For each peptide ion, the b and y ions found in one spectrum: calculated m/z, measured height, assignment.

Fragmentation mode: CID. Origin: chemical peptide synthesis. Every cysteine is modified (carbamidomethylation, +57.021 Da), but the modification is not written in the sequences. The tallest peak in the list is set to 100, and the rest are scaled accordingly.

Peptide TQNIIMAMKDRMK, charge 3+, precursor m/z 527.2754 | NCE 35
230.11 9 b(2)
275.14 1 y(4)(2+)
278.15 1 y(2)
339.19 1 y(5)(2+)
344.16 1 b(3)
404.71 1 y(6)(2+)
434.25 2 y(3)
440.23 2 y(7)(2+)
457.24 2 b(4)
505.75 6 y(8)(2+)
516.27 10 b(9)(2+)
549.28 1 y(4)
562.29 13 y(9)(2+)
570.32 1 b(5)
573.79 1 b(10)(2+)
618.83 7 y(10)(2+)
651.84 2 b(11)(2+)
675.86 100 y(11)(2+)
701.37 1 b(6)
717.36 2 b(12)(2+)
739.89 5 y(12)(2+)
772.40 1 b(7)
808.42 1 y(6)
879.45 1 y(7)
903.44 1 b(8)
1010.49 1 y(8)
1123.58 1 y(9)
1146.56 1 b(10)

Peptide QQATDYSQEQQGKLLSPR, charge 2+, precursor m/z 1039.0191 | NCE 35
359.20 33 y(3)
429.21 1 b(4)
472.29 14 y(4)
544.24 4 b(5)
578.33 1 y(10)(2+)
585.37 52 y(5)
642.36 1 y(11)(2+)
707.30 2 b(6)
713.47 5 y(6)
746.84 2 b(13)(2+)
767.40 100 y(13)(2+)
770.49 30 y(7)
794.33 3 b(7)
803.38 2 b(14)(2+)
824.92 9 y(14)(2+)
875.44 14 y(15)(2+)
898.55 23 y(8)
903.44 1 b(16)(2+)
910.96 32 y(16)(2+)
922.39 1 b(8)
951.96 1 b(17)(2+)
1026.61 26 y(9)
1051.43 1 b(9)
1155.65 20 y(10)
1179.49 3 b(10)
1283.71 10 y(11)
1307.55 3 b(11)
1364.57 1 b(12)
1370.74 30 y(12)
1492.67 7 b(13)
1533.80 38 y(13)
1605.75 3 b(14)
1648.83 8 y(14)
1718.83 12 b(15)
1749.88 5 y(15)
1805.87 4 b(16)
1820.91 3 y(16)
1902.92 2 b(17)

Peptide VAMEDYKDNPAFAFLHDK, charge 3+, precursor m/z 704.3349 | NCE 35
262.14 3 y(2)
302.15 4 b(3)
330.18 1 y(5)(2+)
399.20 7 y(3)
419.19 1 b(7)(2+)
431.20 5 b(4)
439.23 6 y(7)(2+)
512.28 11 y(4)
523.28 16 y(9)(2+)
533.73 6 b(9)(2+)
546.22 5 b(5)
580.30 7 y(10)(2+)
582.26 9 b(10)(2+)
617.77 19 b(11)(2+)
637.81 4 y(11)(2+)
659.35 30 y(5)
691.31 16 b(12)(2+)
709.29 5 b(6)
726.83 6 b(13)(2+)
730.39 39 y(6)
783.39 24 y(13)(2+)
800.36 2 b(14)(2+)
837.38 2 b(7)
840.90 35 y(14)(2+)
856.90 1 b(15)(2+)
877.46 78 y(7)
905.43 41 y(15)(2+)
925.43 20 b(16)(2+)
948.49 12 y(8)
952.41 5 b(8)
970.95 100 y(16)(2+)
982.95 13 b(17)(2+)
1045.55 5 y(9)
1066.45 17 b(9)
1159.59 1 y(10)
1163.50 1 b(10)
1234.54 4 b(11)
1274.62 1 y(11)
1381.61 1 b(12)
1402.71 1 y(12)
1452.65 1 b(13)
1680.80 1 y(14)
1712.80 1 b(15)

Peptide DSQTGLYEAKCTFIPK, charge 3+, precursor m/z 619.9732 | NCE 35
179.13 1 y(3)(2+)
203.07 3 b(2)
244.17 3 y(2)
303.19 1 y(5)(2+)
331.12 2 b(3)
357.25 1 y(3)
383.20 1 y(6)(2+)
432.17 15 b(4)
447.25 2 y(7)(2+)
482.77 8 y(8)(2+)
489.19 4 b(5)
504.32 2 y(4)
547.26 12 b(10)(2+)
547.29 12 y(9)(2+)
602.28 42 b(6)
605.37 5 y(5)
627.28 1 b(11)(2+)
628.82 8 y(10)(2+)
677.80 2 b(12)(2+)
685.36 8 y(11)(2+)
713.87 69 y(12)(2+)
751.34 2 b(13)(2+)
764.40 100 y(13)(2+)
765.34 26 b(7)
765.40 26 y(6)
807.88 2 b(14)(2+)
828.43 40 y(14)(2+)
856.40 1 b(15)(2+)
871.94 1 y(15)(2+)
893.49 1 y(7)
894.38 1 b(8)
964.53 1 y(8)
965.42 1 b(9)
1093.52 1 b(10)
1093.57 1 y(9)
1256.63 1 y(10)
1369.72 1 y(11)

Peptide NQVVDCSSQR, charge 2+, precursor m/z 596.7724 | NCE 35
175.12 1 y(1)
243.11 42 b(2)
303.18 3 y(2)
319.14 1 y(5)(2+)
342.18 50 b(3)
390.21 9 y(3)
426.19 1 y(7)(2+)
441.25 21 b(4)
475.72 1 y(8)(2+)
477.24 13 y(4)
539.75 10 y(9)(2+)
556.27 24 b(5)
637.27 20 y(5)
716.30 4 b(6)
752.30 73 y(6)
803.34 7 b(7)
851.37 100 y(7)
890.37 3 b(8)
950.44 77 y(8)
1018.43 5 b(9)
1078.49 1 y(9)

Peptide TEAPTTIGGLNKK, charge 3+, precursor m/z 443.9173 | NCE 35
138.11 1 y(2)(2+)
147.11 1 y(1)
195.13 1 y(3)(2+)
231.10 11 b(2)
275.21 1 y(2)
280.18 1 y(5)(2+)
302.13 2 b(3)
308.69 1 y(6)(2+)
365.23 1 y(7)(2+)
389.25 1 y(3)
399.19 1 b(4)
415.76 1 y(8)(2+)
466.28 1 y(9)(2+)
500.24 1 b(5)
502.33 1 y(4)
514.81 13 y(10)(2+)
550.33 100 y(11)(2+)
559.36 1 y(5)
592.32 1 b(12)(2+)
601.28 1 b(6)
614.85 6 y(12)(2+)
616.38 3 y(6)
714.37 1 b(7)
729.46 1 y(7)
771.39 1 b(8)
828.41 1 b(9)
830.51 1 y(8)
931.56 1 y(9)
941.49 1 b(10)
1055.54 1 b(11)

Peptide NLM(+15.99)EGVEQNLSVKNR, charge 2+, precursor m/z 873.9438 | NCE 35
289.16 13 y(2)
375.17 9 b(3)
417.26 42 y(3)
504.21 8 b(4)
516.33 22 y(4)
544.30 8 y(9)(2+)
561.23 6 b(5)
593.83 3 y(10)(2+)
603.36 73 y(5)
622.34 25 y(11)(2+)
660.30 21 b(6)
686.86 17 y(12)(2+)
716.44 26 y(6)
760.38 83 y(13)(2+)
789.34 15 b(7)
816.92 20 y(14)(2+)
830.48 43 y(7)
917.40 5 b(8)
958.54 67 y(8)
1031.45 6 b(9)
1087.59 100 y(9)
1144.53 24 b(10)
1186.65 23 y(10)
1231.56 5 b(11)
1243.68 67 y(11)
1330.63 9 b(12)
1372.72 31 y(12)
1458.73 6 b(13)
1519.75 7 y(13)
1572.77 5 b(14)
1632.84 1 y(14)

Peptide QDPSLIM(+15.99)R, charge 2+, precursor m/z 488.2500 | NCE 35
175.12 7 y(1)
244.09 36 b(2)
322.15 55 y(2)
341.15 3 b(3)
366.71 100 y(6)(2+)
424.22 3 y(7)(2+)
428.18 1 b(4)
435.24 63 y(3)
541.26 2 b(5)
548.32 11 y(4)
635.35 5 y(5)
654.35 2 b(6)
732.41 84 y(6)
801.38 2 b(7)
847.43 2 y(7)

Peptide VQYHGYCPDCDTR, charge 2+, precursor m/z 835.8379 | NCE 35
276.17 30 y(2)
391.19 4 y(3)
391.20 4 b(3)
462.17 1 y(7)(2+)
503.22 1 b(8)(2+)
528.26 15 b(4)
551.22 32 y(4)
572.21 1 y(9)(2+)
585.28 8 b(5)
640.74 47 y(10)(2+)
640.74 47 b(10)(2+)
666.25 2 y(5)
698.26 1 b(11)(2+)
722.27 52 y(11)(2+)
748.34 29 b(6)
763.30 48 y(6)
786.30 5 y(12)(2+)
908.37 27 b(7)
923.33 42 y(7)
1005.42 8 b(8)
1086.40 21 y(8)
1120.45 27 b(9)
1143.42 100 y(9)
1280.48 23 y(10)
1280.48 23 b(10)
1395.51 59 b(11)
1443.54 13 y(11)
1496.56 2 b(12)
1571.60 1 y(12)

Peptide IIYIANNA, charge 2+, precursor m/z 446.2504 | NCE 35
204.10 15 y(2)
227.18 54 b(2)
318.14 38 y(3)
389.18 67 y(4)
390.24 52 b(3)
502.26 32 y(5)
503.32 83 b(4)
574.36 62 b(5)
665.33 100 y(6)
688.40 40 b(6)
778.41 1 y(7)
802.45 42 b(7)

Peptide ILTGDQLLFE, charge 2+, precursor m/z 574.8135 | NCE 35
227.18 1 b(2)
295.13 91 y(2)
328.22 4 b(3)
385.24 2 b(4)
408.21 18 y(3)
500.27 21 b(5)
521.30 20 y(4)
628.33 13 b(6)
649.36 5 y(5)
741.41 20 b(7)
764.38 2 y(6)
821.40 4 y(7)
854.50 100 b(8)
922.45 2 y(8)
1001.57 57 b(9)
1035.54 1 y(9)

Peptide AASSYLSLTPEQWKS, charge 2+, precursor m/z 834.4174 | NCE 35
234.14 1 y(2)
317.15 1 b(4)
420.22 8 y(3)
438.22 1 y(7)(2+)
480.21 5 b(5)
538.27 1 y(9)(2+)
548.28 7 y(4)
593.29 12 b(6)
676.35 3 y(11)(2+)
677.33 4 y(5)
680.33 5 b(7)
719.86 3 y(12)(2+)
763.38 23 y(13)(2+)
774.38 100 y(6)
781.90 14 b(14)(2+)
793.41 17 b(8)
875.43 60 y(7)
894.46 28 b(9)
988.51 18 y(8)
991.51 1 b(10)
1075.54 49 y(9)
1120.55 3 b(11)
1188.63 30 y(10)
1248.61 7 b(12)
1351.69 5 y(11)
1434.69 13 b(13)
1438.72 1 y(12)
1525.75 1 y(13)

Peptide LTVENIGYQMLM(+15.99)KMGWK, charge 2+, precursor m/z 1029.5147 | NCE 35
314.21 1 b(3)
333.19 3 y(2)
390.21 8 y(3)
443.25 2 b(4)
521.25 9 y(4)
557.29 4 b(5)
649.35 5 y(5)
666.32 4 y(10)(2+)
670.38 13 b(6)
694.83 3 y(11)(2+)
727.40 3 b(7)
751.37 6 y(12)(2+)
769.39 8 b(13)(2+)
796.38 11 y(6)
808.39 15 y(13)(2+)
834.91 3 b(14)(2+)
863.42 14 b(15)(2+)
872.91 13 y(14)(2+)
890.46 11 b(8)
909.47 10 y(7)
922.45 19 y(15)(2+)
956.46 100 b(16)(2+)
972.97 7 y(16)(2+)
1018.52 3 b(9)
1040.51 5 y(8)
1149.56 5 b(10)
1168.57 10 y(9)
1262.64 6 b(11)
1331.63 10 y(10)
1388.65 59 y(11)
1409.68 3 b(12)
1501.74 10 y(12)
1615.78 5 y(13)
1668.82 9 b(14)
1725.84 3 b(15)
1744.82 1 y(14)
1843.89 1 y(15)
1911.92 2 b(16)